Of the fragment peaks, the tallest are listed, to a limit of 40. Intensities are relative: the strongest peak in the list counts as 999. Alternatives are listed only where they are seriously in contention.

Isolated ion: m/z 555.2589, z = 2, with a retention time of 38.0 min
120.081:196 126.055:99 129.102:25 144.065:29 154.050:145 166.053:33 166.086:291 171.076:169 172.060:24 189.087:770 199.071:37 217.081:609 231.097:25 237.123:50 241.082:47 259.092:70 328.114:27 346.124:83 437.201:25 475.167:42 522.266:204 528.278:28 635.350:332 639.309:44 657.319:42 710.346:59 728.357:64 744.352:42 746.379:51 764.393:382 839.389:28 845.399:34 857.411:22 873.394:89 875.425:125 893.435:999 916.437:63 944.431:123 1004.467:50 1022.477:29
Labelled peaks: 166.086 y1 +F | 237.123 y2 +A | 522.266 y4 +RE | 635.350 y5 +I | 764.393 y6 +E | 893.435 y7 +E | 1022.477 y8 +E | 217.081 b2 +SE | 346.124 b3 +E | 475.167 b4 +E | 744.352 b6 +IR | 873.394 b7 +E | 437.201 b7 2+ | 944.431 b8 +A | 746.379 y6-H2O | 875.425 y7-H2O | 1004.467 y8-H2O | 199.071 b2-H2O | 328.114 b3-H2O | 189.087 a2 | 845.399 a7 | 916.437 a8 | 231.097 internal EE-CO | 241.082 internal EE-H2O | 259.092 internal EE | 528.278 internal EEIR | 120.081 immonium F
Proposed peptides:
1. SEEEIREAF 99%
Formula: C47H72N12O19; Calculated mass: 1108.5037 Da; Bond coverage: 8 of 8; Protein match: Calmodulin-1 (CALM1, P0DP23); Precursor neutral mass: 1108.503 Da

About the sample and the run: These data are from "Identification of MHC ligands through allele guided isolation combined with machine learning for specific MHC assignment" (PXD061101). Source species: Homo sapiens. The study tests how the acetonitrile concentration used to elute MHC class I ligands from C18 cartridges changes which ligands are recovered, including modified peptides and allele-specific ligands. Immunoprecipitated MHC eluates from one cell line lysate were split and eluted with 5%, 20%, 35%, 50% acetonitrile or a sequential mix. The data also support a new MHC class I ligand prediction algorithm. Experimental condition: strain: LP-1; material: cell line MHC class I immunopeptides; extract: 50% acetonitrile C18 elution. These peptides were analyzed without prior protease digestion. Instrument = Q Exactive; fragmentation = HCD.